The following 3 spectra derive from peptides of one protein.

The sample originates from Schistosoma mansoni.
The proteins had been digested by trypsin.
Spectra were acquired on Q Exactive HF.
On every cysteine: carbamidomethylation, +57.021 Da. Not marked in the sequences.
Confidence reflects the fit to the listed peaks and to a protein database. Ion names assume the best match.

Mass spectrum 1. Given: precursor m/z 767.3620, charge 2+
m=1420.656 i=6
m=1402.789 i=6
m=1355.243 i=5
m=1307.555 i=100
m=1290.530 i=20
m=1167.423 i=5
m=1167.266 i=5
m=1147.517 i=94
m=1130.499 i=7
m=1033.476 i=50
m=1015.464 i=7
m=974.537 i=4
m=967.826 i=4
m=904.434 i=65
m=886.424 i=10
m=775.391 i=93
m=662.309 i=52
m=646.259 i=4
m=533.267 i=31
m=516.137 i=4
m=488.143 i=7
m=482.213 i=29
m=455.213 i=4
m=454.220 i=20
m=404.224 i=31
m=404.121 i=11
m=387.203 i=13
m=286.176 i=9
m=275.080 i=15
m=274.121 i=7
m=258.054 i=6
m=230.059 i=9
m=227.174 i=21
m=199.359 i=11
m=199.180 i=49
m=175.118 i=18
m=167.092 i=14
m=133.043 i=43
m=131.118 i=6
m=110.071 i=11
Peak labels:
ion	m/z
y1	175.118
y3	404.224
y4	533.267
y5	662.309
y6	775.391
y7	904.434
y8	1033.476
y9	1147.517
y10	1307.555
b2	227.174
b3	387.203
b9	1130.499
y7-H2O	886.424
y8-H2O	1015.464
y10-NH3	1290.530
a2	199.180
internal LC	274.121
internal CN	275.080
internal CNE	404.121
imm C(cam)	133.043
Leading candidate: ILCNEELEETQR, probability 99%

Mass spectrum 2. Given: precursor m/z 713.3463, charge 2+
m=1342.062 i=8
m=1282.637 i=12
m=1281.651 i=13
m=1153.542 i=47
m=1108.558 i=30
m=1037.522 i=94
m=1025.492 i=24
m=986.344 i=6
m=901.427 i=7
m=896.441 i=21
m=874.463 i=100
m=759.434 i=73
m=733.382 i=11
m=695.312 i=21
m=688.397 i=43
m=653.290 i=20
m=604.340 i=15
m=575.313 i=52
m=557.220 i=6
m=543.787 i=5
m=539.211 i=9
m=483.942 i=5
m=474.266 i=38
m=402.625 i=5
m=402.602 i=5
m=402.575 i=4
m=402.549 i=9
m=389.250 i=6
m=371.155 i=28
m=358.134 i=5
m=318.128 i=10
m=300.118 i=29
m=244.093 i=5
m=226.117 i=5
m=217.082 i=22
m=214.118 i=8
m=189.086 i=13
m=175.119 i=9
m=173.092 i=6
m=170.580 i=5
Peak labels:
ion	m/z
y1	175.119
y4	474.266
y5	575.313
y6	688.397
y7	759.434
y8	874.463
y9	1037.522
y10	1108.558
b2	217.082
b3	318.128
b3-H2O	300.118
b4-H2O	371.155
a2	189.086
internal TA	173.092
Leading candidate: SETAYDAITPTTR, probability 99%

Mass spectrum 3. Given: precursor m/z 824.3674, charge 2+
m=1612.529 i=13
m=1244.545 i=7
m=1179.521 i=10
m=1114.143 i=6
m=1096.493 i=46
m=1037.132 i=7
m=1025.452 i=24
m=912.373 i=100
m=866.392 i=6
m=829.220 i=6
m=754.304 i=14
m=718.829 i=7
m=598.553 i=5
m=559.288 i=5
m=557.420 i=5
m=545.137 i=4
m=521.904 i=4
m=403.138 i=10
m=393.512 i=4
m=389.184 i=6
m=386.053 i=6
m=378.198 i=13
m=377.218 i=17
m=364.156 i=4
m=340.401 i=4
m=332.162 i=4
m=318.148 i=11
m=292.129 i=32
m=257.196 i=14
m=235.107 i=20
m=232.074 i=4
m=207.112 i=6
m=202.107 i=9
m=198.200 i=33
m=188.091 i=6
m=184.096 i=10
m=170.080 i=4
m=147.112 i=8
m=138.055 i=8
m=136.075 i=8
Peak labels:
ion	m/z
y1	147.112
y4	378.198
y7	754.304
y9	912.373
y10	1025.452
y11	1096.493
b2	235.107
b3	292.129
b6-CH4SO	559.288
a2	207.112
internal AC	232.074
internal GLM(ox)	318.148
internal LM(ox)A	332.162
internal AGLM(ox)	389.184
imm Y	136.075
Leading candidate: YAGLM(ox)AISACSEGSSK, probability 99%

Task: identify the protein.
Putative importin-beta 3 (A0A3Q0KE26).

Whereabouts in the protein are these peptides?
SETAYDAITPTTR (25-37), ILCNEELEETQR (263-274), YAGLMAISACSEGSSK (374-389).

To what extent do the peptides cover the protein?
Sequence coverage is 4% (41 of 1127 residues).